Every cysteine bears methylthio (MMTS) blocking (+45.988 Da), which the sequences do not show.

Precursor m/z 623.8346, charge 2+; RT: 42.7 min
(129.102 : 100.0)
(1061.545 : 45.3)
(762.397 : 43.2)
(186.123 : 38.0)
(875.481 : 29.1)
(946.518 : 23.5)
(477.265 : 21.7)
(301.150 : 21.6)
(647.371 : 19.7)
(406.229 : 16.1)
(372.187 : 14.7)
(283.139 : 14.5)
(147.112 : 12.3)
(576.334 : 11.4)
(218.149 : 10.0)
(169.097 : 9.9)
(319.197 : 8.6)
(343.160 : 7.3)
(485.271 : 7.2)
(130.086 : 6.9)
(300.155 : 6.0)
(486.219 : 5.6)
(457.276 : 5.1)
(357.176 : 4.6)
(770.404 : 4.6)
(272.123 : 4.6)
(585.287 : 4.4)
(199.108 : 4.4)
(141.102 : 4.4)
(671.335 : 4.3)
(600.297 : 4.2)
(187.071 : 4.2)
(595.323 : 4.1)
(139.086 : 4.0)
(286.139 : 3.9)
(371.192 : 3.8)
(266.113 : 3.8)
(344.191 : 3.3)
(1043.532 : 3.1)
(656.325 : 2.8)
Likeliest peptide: GKDALDAVASTAK
Estimated probability: 99%
Mods: none
Calculated mass: 1245.6565 Da
Precursor mass error: -1.5 ppm
Cleavages seen: 12 of 12
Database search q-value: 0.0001
Order not fixed by the main ion series: none
Peak identities:
y1-H2O	129.102
y1-NH3	130.086
y1	147.112
b2-NH3	169.097
b2	186.123
int DA	187.071
y2	218.149
b3-H2O	283.139
int DAV	286.139
int DAL	300.155
b3	301.150
y3	319.197
a4	344.191
int DAVA	357.176
int ALDA	371.192
b4	372.187
y4	406.229
a5	457.276
y5	477.265
b5	485.271
y6	576.334
y12 2+	595.323
b6	600.297
y7	647.371
b7	671.335
y8	762.397
b8	770.404
y9	875.481
y10	946.518
y11-H2O	1043.532
y11	1061.545

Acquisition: The origin of the sample is Marchantia polymorpha. The digesting enzyme was trypsin. Fragment spectra were generated by HCD and measured on Orbitrap Exploris 480.